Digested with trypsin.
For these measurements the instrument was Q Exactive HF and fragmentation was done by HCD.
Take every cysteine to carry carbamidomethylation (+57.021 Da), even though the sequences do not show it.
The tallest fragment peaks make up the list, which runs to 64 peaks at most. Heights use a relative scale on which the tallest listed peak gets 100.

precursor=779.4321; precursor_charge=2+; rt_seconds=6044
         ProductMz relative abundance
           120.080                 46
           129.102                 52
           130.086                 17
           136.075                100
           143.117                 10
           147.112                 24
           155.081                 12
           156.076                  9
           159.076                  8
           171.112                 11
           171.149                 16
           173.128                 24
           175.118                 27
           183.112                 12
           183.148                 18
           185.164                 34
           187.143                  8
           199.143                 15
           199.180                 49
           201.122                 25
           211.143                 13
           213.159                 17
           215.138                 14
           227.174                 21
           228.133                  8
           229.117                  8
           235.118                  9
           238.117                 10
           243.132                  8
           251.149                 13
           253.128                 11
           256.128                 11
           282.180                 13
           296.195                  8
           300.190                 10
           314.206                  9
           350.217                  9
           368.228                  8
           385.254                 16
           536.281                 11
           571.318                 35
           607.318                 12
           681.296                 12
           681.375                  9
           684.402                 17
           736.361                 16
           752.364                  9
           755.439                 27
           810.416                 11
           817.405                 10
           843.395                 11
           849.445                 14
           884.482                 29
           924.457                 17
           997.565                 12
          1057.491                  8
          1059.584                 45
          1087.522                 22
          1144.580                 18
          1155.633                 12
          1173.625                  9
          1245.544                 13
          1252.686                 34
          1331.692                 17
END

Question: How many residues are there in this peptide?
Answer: 15 residues long.

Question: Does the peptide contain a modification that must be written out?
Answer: No reportable modification.

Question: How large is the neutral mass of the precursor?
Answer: Taking the proton mass 1.00728 off the m/z and then multiplying by 2 gives 1556.850 Da.

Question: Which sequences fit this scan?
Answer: IISANPLLEAFGNAK - high, 99%

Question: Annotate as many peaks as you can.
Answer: y1 = 147.112 | y5 = 536.281 | y6 = 607.318 | y7 = 736.361 | y8 = 849.445 | y10 = 1059.584 | y11 = 1173.625 | y13 = 1331.692 | b2 = 227.174 | b3 = 314.206 | y1-H2O = 129.102 | y1-NH3 = 130.086 | y2-NH3 = 201.122 | b3-H2O = 296.195 | a2 = 199.180 | F immonium = 120.080

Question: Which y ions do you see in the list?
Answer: y1, y5, y6, y7, y8, y10, y11 and y13.